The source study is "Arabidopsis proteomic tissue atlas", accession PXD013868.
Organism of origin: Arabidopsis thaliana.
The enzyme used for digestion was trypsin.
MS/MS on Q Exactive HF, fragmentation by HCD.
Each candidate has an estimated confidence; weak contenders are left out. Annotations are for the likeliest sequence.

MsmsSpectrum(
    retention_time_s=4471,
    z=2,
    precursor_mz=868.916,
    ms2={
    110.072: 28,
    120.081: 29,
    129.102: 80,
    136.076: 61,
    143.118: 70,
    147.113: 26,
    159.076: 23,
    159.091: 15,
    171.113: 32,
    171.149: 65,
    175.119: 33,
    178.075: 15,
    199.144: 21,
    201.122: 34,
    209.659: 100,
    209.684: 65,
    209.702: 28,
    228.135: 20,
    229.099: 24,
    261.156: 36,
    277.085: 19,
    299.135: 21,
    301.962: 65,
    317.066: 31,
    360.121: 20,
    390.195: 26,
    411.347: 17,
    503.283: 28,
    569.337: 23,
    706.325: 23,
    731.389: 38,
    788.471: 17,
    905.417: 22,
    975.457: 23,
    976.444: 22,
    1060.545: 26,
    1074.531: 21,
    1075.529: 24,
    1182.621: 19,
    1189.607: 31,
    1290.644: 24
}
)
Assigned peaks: y1+ = 147.113 | y2+ = 261.156 | y3+ = 390.195 | y4+ = 503.283 | y6+ = 731.389 | y9+ = 1060.545 | y10+ = 1189.607 | y11+ = 1290.644 | b2+ = 171.113 | y1-H2O+ = 129.102 | a2+ = 143.118
Proposed peptides:
#1 AVEM[+15.9949]TESEIDLLENK (prob. 0.99)
PTMs: oxidation on M4
Molecular formula: C72H121N17O30S
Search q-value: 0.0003
Precursor neutral mass: 1735.817 Da
Stretches of unproven order: A1-V2, E3-M4, S7-I9, D10-L11